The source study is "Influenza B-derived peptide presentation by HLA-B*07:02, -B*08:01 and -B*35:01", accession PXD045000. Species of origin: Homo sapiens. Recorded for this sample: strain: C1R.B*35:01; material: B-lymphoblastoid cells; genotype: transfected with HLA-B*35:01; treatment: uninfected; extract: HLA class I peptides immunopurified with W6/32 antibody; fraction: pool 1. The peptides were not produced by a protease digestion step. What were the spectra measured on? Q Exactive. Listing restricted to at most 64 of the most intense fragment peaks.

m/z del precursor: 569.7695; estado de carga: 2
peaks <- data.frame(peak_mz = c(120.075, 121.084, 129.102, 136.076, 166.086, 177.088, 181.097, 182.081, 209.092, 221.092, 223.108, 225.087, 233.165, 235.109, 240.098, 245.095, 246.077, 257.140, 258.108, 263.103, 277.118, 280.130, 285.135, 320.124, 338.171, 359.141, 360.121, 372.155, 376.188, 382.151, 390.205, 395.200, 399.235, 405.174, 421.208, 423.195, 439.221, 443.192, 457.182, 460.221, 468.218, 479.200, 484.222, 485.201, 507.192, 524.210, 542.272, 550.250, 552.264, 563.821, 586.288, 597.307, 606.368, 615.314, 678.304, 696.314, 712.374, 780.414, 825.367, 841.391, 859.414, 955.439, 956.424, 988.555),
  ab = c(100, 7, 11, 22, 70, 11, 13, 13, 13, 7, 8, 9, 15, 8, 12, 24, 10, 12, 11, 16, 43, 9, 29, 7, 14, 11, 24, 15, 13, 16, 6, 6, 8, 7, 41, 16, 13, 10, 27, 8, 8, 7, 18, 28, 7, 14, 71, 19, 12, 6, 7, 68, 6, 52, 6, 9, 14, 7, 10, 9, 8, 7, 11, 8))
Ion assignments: y1 +F = 166.086, y2 +N = 280.130, y4 +PM[+15.9949] = 524.210, b5 = 615.314, b6 +P = 712.374, b7 +M[+15.9949] = 859.414, y2-17 = 263.103, y4-64 = 460.221, y4-17 = 507.192, b2-17 = 209.092, b4-18 = 484.222, b4-17 = 485.201, b5-18 = 597.307, b7-18 = 841.391, b8-18 = 955.439, b8-17 = 956.424, internal PM[+15.9949]N = 359.141, internal FEL = 390.205
Possible identities:
1. QPFELPM[+15.9949]NF (99%)
Modified residues: oxidation on M7
Molecular formula: C53H75N11O15S
Calculated monoisotopic mass: 1137.5165 Da
Intensity explained: 33%
Source protein: Protein THEMIS (THEMIS, Q8N1K5)
Taxon: Homo sapiens
Neutral mass: 1137.524 Da